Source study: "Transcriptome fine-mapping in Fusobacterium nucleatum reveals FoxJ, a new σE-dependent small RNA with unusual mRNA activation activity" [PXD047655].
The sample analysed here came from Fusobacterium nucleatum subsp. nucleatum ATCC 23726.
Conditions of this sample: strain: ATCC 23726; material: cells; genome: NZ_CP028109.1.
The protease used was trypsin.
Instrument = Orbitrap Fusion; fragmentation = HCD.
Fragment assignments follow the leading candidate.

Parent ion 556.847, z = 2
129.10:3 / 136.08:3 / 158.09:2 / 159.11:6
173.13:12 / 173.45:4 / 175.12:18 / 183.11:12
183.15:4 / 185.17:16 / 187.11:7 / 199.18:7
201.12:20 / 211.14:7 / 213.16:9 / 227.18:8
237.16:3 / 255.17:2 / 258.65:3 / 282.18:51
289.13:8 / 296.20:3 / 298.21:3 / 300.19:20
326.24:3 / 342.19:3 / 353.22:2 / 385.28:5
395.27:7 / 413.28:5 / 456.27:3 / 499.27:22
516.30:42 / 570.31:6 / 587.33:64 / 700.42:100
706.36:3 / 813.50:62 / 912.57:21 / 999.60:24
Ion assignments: y1-NH3 158.09; int SV-CO 159.11; a2 173.13; y1 175.12; b2-H2O 183.11; int PL-CO 183.15; int VI-CO 185.17; int SV 187.11; int IL-CO 199.18; b2 201.12; int PL 211.14; int VI 213.16; int IL 227.18; b3-H2O 282.18; y2-NH3 289.13; int ILA 298.21; b3 300.19; int VIL 326.24; int PLM 342.19; a4 385.28; b4-H2O 395.27; b4 413.28; y4-NH3 499.27; y4 516.30; y5-NH3 570.31; y5 587.33; y6 700.42; y7 813.50; y8 912.57; y9 999.60
What it could be:
* ISVILAPLMR (prob. 99%)
PTMs: none
Elemental formula: C51H93N13O12S
Monoisotopic mass: 1111.6787 Da
Intensity explained: 95%
Cleavages seen: 7 of 9
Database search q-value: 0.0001
From protein: Citrate lyase alpha chain (citF, D5RB15)
Protein's organism: Fusobacterium nucleatum
Observed mass: 1111.679 Da
Stretches of unproven order: P7-M9